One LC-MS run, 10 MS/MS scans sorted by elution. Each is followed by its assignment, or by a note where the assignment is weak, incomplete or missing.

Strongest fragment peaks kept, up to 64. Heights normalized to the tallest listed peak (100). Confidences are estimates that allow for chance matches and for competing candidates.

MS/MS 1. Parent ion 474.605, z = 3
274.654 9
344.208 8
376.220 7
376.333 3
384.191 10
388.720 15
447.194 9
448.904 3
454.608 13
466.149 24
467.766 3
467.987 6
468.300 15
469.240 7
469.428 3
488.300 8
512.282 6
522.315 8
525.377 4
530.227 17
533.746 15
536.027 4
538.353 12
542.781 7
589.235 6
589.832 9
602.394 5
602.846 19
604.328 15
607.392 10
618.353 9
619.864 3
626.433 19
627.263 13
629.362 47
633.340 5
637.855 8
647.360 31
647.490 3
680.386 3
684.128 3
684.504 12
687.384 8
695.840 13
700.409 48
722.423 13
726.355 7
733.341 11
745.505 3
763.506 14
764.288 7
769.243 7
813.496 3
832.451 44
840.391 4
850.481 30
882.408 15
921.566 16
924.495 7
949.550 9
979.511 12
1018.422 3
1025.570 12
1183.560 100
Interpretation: AKPNTPLAGVPGTAK, probable, 90%
Modifications: none
Chemical formula: C63H108N18O19
Peaks accounted for: y4 (376.220), y7 (629.362), y8 (700.409), y9 (813.496), b5 (512.282), b7 (722.423), b9 (850.481), b10 (949.550), b13^2 (602.846), b8-17^2 (388.720)

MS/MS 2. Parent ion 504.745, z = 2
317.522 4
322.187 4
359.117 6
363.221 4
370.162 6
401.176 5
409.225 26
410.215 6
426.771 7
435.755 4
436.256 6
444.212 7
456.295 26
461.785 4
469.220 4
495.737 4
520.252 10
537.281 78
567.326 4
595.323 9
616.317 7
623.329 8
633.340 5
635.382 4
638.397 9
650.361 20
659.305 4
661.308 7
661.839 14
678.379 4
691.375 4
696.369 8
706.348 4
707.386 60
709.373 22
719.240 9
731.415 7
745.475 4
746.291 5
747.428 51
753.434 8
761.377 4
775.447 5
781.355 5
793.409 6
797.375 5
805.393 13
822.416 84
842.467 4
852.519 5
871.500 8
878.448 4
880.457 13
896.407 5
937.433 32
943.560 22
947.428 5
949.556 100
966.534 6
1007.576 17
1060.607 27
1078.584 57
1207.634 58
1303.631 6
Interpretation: ADDGLQSFR, secure, 99%
Modifications: none
Chemical formula: C42H65N13O16
Peaks accounted for: y2 (322.187), y3 (409.225), y4 (537.281), y5 (650.361), y6 (707.386), y7 (822.416), y8 (937.433), y8^2 (469.220), b4 (359.117), y4-17 (520.252), y5-17 (633.340), y7-17 (805.393), prec-18^2 (495.737)

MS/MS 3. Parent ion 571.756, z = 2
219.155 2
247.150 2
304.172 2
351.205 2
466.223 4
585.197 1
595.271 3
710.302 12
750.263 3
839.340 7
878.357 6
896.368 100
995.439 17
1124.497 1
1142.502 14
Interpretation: FVGEDEN(deam)GFK, secure, 98%
Modifications: deamidation on N7
Chemical formula: C51H71N11O19
Peaks accounted for: y3 (351.205), y4 (466.223), y5 (595.271), y6 (710.302), y7 (839.340), y8 (896.368), y9 (995.439), y8-18 (878.357), prec (1142.502)

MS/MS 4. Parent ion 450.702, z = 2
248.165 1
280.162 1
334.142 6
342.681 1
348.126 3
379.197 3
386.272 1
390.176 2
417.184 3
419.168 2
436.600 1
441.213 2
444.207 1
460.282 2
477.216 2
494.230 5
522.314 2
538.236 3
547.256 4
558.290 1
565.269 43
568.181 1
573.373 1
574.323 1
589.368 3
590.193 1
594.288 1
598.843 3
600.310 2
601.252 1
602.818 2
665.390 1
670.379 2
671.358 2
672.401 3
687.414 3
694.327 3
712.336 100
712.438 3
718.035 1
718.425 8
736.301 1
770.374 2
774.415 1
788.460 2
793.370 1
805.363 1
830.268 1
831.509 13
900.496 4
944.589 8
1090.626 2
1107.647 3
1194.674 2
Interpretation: GMFADMTK, secure, 99%
Modifications: none
Chemical formula: C38H61N9O12S2
Peaks accounted for: y2 (248.165), y3 (379.197), y4 (494.230), y5 (565.269), y6 (712.336), y5-18 (547.256), y6-18 (694.327), internal-FAD (334.142), internal-DMT (348.126)

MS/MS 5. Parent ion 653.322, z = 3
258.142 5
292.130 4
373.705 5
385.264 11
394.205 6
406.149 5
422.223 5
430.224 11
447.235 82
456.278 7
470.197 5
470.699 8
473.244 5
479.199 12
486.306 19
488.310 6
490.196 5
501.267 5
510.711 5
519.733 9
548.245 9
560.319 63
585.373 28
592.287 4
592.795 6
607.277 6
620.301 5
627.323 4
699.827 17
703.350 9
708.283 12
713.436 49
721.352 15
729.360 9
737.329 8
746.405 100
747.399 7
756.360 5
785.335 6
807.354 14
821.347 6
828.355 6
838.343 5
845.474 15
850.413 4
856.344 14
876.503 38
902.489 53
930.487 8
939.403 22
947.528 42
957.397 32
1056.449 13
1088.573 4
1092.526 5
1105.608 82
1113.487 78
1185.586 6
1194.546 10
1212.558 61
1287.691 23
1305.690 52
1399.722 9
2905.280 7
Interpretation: SEGSHGETATVGVWIGAGSR, probable, 90%
Modifications: none
Chemical formula: C82H128N26O30
Peaks accounted for: y5 (447.235), y6 (560.319), y7 (746.405), y7^2 (373.705), y8 (845.474), y9 (902.489), b9 (856.344), b10 (957.397), b10^2 (479.199), b11 (1056.449), b12 (1113.487), b13 (1212.558), b14^2 (699.827), b15^2 (756.360), y7-17 (729.360), b9-18 (838.343), b10-18 (939.403), b10-18^2 (470.197), b11-18^2 (519.733), b12-18^2 (548.245), b13-18 (1194.546), a9 (828.355)

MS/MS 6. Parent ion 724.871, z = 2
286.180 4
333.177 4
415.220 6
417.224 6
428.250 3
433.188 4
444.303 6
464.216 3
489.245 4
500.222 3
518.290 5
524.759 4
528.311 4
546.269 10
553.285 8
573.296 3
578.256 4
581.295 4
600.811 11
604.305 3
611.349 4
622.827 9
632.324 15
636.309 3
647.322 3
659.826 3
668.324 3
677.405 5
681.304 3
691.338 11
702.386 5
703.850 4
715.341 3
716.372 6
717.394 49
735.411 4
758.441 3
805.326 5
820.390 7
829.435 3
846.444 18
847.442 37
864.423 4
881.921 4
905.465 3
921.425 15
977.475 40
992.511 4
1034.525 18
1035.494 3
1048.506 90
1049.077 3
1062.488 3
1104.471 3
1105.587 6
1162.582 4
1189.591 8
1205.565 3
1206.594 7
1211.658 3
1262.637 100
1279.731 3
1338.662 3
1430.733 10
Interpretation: IETALTQ(deam)LNSDSR, secure, 99%
Modifications: deamidation on Q7
Chemical formula: C59H101N17O25
Peaks accounted for: y4 (464.216), y5 (578.256), y6 (691.338), y7 (820.390), y8 (921.425), y9 (1034.525), y10^2 (553.285), y11 (1206.594), y12^2 (668.324), b4 (415.220), b5 (528.311), y11-17 (1189.591), y12-17^2 (659.826), b6-18 (611.349)

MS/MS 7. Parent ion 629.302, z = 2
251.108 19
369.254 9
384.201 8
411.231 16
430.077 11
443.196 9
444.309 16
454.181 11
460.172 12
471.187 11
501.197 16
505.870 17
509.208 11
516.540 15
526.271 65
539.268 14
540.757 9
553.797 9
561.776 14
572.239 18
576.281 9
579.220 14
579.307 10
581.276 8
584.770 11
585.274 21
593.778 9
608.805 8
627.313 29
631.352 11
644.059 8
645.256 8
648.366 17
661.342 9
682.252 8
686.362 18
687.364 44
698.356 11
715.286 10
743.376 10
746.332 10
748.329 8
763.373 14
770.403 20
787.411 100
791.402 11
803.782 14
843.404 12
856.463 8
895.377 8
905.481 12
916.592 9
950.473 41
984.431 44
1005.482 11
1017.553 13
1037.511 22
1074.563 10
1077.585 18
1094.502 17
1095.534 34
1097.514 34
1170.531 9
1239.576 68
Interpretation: YGSYTGFAHLAA, secure, 99%
Modifications: none
Chemical formula: C59H80N14O17
Peaks accounted for: y4 (411.231), y7 (686.362), y8 (787.411), y9 (950.473), y10 (1037.511), b4 (471.187), b5 (572.239), b9 (984.431), b10 (1097.514), b11^2 (584.770), a4 (443.196)

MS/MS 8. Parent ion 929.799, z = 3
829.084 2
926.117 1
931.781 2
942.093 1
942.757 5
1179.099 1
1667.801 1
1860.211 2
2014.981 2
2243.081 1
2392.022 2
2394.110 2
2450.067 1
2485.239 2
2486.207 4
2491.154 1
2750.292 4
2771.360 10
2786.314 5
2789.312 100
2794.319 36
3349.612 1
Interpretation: TAKEIDISNQVDVSN(deam)LRDPETDAVR selected as M+1, outside chance, 15% / TAKEIDISN(deam)QVDVSNLRDPETDAVR selected as M+1, outside chance, 15% / TAKEIDISNQ(deam)VDVSNLRDPETDAVR selected as M+1, outside chance, 5%
Peaks accounted for for the first candidate: y21^2 (1179.099), y22 (2486.207)

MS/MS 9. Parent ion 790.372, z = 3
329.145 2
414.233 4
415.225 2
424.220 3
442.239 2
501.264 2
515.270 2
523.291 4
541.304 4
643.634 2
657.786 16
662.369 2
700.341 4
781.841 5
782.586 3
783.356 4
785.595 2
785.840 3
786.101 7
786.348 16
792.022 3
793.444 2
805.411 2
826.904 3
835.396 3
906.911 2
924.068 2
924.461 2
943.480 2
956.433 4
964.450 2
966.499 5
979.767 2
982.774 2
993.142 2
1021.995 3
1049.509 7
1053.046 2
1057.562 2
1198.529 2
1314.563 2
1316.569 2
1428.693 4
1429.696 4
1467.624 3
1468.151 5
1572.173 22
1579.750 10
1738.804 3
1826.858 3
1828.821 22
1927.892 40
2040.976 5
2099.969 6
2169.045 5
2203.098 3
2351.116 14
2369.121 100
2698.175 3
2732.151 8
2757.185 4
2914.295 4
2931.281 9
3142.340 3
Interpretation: unassigned

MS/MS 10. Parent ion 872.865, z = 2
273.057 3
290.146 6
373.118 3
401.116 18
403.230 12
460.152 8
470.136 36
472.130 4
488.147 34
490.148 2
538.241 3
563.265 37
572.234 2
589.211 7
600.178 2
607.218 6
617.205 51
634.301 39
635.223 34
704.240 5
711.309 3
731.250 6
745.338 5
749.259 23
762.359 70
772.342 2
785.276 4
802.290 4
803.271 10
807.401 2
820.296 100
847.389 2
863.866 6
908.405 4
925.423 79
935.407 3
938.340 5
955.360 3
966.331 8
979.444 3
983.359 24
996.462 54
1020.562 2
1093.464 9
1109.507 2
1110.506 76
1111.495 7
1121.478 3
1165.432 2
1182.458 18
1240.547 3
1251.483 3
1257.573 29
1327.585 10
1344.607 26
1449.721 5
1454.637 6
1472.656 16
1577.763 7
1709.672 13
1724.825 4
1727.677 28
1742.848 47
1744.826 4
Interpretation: C(pyrocam)EQSFNAYQAC(cam)LDR, favoured, 75%
Peaks accounted for: y2 (290.146), y3 (403.230), y4 (563.265), y5 (634.301), y6 (762.359), y7 (925.423), y8 (996.462), y9 (1110.506), y10 (1257.573), y11 (1344.607), y12 (1472.656), b2 (273.057), b3 (401.116), b4 (488.147), b6 (749.259), b7 (820.296), b8 (983.359), b10 (1182.458), y6-17 (745.338), y7-17 (908.405), y8-17 (979.444), y10-17 (1240.547), y11-17 (1327.585), b4-18 (470.136), b5-18 (617.205), b6-18 (731.250), b7-18 (802.290), b7-17 (803.271), b8-17 (966.331), b10-17 (1165.432), a3 (373.118), a4 (460.152), a8 (955.360)

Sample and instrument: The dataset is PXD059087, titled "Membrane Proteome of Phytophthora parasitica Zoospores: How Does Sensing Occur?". Sampled organism(s): Phytophthora nicotianae. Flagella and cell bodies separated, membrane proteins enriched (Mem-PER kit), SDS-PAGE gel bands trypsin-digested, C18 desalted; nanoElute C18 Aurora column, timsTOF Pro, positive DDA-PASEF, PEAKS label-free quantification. Recorded for this sample: material: zoospore flagella membrane fraction; time: zoospore stage; medium: V8 liquid medium, then 2% water agar for 7 days, zoospores released in water; extract: membrane-enriched (Mem-PER), SDS-PAGE gel band in-gel tryptic digest. Protein digestion was performed with trypsin. The instrument used was timsTOF Pro.